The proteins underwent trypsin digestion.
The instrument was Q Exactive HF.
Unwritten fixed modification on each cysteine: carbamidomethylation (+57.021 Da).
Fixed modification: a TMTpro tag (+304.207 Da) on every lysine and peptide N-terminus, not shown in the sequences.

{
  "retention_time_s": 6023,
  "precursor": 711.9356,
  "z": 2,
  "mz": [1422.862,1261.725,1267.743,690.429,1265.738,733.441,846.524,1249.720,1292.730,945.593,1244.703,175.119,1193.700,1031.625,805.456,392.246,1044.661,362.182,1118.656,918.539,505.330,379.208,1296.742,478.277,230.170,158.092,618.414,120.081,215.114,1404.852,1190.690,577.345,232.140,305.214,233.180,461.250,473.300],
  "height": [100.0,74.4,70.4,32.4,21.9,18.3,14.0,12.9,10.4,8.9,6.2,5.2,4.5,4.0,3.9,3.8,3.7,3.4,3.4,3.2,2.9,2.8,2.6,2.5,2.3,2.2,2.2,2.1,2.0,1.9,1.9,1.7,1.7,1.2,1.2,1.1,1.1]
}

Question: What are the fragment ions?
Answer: 175.12: y_1+ +R, 232.14: y_2+ +G, 379.21: y_3+ +F, 478.28: y_4+ +V, 577.35: y_5+ +V, 690.43: y_6+ +L, 805.46: y_7+ +D, 918.54: y_8+ +L, 1031.63: y_9+ +L, 392.25: b_1+ +S, 505.33: b_2+ +L, 618.41: b_3+ +L, 733.44: b_4+ +D, 846.52: b_5+ +L, 945.59: b_6+ +V, 1044.66: b_7+ +V, 158.09: y_1-NH3+, 215.11: y_2-NH3+, 362.18: y_3-NH3+, 461.25: y_4-NH3+, 1422.86: precursor+, 120.08: immonium F, 305.21: intact tag

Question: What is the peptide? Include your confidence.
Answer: SLLDLVVFGR - 0.99

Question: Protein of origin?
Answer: Succinate dehydrogenase [ubiquinone] flavoprotein subunit, mitochondrial (Sdha, Q920L2), residues 448 to 457.

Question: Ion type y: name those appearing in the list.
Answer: y1, y2, y3, y4, y5, y6, y7, y8 and y9.

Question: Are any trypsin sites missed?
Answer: The peptide contains none.